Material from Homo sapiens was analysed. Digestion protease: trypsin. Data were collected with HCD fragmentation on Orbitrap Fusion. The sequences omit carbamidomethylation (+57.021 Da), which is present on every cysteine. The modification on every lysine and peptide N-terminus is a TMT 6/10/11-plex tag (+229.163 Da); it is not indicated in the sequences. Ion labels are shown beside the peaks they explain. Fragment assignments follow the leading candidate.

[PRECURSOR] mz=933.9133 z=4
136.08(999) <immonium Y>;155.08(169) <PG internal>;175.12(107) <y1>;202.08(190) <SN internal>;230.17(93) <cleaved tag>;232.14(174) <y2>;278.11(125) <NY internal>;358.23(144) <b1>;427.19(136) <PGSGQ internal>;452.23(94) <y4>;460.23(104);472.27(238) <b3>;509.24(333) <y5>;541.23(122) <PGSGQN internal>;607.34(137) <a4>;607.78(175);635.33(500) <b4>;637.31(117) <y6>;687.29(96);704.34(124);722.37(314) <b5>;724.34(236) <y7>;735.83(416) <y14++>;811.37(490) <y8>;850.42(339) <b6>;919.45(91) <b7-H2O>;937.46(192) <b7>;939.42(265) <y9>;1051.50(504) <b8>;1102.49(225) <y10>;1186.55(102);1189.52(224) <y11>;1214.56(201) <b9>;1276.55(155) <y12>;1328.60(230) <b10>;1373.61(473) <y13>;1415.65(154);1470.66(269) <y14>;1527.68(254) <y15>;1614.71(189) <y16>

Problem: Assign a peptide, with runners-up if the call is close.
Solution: QGGYSQSNYNSPGSGQNYSGPPSSYQSSQGGYGR (confident)

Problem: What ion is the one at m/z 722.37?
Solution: The ion observed at m/z 722.37 is b5. It represents the first 5 residues (QGGYS), charge 1+.

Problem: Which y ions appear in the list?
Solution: y1, y2, y4, y5, y6, y7, y8, y9, y10, y11, y12, y13, y14, y15 and y16.